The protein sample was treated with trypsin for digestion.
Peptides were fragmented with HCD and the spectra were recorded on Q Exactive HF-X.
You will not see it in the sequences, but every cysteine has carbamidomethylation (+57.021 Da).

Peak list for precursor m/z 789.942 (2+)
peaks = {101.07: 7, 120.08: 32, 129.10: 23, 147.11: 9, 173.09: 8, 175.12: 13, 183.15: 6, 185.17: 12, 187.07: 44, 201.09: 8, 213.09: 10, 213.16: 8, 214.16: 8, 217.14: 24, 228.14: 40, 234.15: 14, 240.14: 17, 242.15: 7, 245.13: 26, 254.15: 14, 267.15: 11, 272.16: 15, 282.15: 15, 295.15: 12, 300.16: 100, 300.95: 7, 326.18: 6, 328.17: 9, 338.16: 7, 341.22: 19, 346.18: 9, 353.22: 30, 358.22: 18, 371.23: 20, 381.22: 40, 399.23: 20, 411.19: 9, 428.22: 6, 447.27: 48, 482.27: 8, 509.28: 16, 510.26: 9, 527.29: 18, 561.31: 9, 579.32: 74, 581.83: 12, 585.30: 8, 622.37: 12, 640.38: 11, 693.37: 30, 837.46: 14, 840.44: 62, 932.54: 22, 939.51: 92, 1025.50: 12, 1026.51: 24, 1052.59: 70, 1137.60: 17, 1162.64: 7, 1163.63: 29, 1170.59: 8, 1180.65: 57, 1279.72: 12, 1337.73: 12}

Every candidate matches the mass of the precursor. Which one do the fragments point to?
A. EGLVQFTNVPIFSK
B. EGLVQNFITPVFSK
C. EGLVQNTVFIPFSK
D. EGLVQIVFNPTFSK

D - EGLVQIVFNPTFSK.

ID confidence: secure, 99%
Peaks accounted for: 101.07 is imm. Q; 120.08 is imm. F; 129.10 is y1-H2O; 147.11 is y1; 185.17 is int LV-CO; 187.07 is b2; 213.16 is int LV; 214.16 is int QI-CO; 228.14 is int VQ; 234.15 is y2; 242.15 is int QI; 272.16 is a3; 282.15 is b3-H2O; 300.16 is b3; 328.17 is int PTF-H2O; 341.22 is int LVQ; 346.18 is int PTF; 371.23 is a4; 381.22 is y3; 399.23 is b4; 482.27 is y4; 509.28 is b5-H2O; 510.26 is b5-NH3; 527.29 is b5; 561.31 is y5-H2O; 579.32 is y5; 581.83 is y10-H2O(2+); 622.37 is b6-H2O; 640.38 is b6; 693.37 is y6; 840.44 is y7; 939.51 is y8; 1052.59 is y9; 1162.64 is y10-H2O; 1163.63 is y10-NH3; 1180.65 is y10; 1279.72 is y11